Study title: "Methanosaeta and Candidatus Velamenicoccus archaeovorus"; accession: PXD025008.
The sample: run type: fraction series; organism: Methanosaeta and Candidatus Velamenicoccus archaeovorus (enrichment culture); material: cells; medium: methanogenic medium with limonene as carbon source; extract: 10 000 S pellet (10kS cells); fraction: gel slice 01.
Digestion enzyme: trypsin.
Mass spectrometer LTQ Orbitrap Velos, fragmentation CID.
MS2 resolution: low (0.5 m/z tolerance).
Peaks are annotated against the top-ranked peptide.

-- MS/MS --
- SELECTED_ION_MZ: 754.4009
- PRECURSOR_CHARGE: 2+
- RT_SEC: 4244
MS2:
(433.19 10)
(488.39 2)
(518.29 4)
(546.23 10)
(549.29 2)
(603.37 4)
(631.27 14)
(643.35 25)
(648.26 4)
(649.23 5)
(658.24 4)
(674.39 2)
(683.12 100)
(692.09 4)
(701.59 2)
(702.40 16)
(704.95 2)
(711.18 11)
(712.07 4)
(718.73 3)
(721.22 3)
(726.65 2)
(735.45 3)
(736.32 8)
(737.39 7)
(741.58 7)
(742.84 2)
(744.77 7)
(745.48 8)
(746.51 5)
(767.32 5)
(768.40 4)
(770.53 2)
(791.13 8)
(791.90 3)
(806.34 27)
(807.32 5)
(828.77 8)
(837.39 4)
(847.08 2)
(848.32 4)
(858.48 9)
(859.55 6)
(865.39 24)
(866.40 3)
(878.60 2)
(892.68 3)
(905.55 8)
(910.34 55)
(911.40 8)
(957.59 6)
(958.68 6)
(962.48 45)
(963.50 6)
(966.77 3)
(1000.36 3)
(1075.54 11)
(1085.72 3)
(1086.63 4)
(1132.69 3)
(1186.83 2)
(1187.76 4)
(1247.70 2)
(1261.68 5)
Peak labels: y6 at 643.35, y7 +Y at 806.34, y8 +V at 905.55, y9 +G at 962.48, y10 +I at 1075.54, y11 +W at 1261.68, y11^2+ at 631.27, b3 +VFW at 433.19, b5 +IG at 603.37, b6 +V at 702.40, b7 +Y at 865.39, b10 +PGL at 1132.69, b11 +D at 1247.70, a4 at 518.29, a6 at 674.39, a7 at 837.39, y5 or b4 at 546.23, precursor-H2O^2+ at 745.48, y7 isotope at 807.32, b7 isotope at 866.40, y9 isotope at 963.50
Candidate: VFWIGVYPGLDNK
Match confidence: 99%
Modified residues: none | Elemental formula: C74H106N16O18 | Calculated monoisotopic mass: 1506.7871 Da | Matched intensity: 41% | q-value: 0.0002 | Neutral mass: 1506.787 Da | Residues whose order the peaks leave open: V1-F2, P8-L10, N12-K13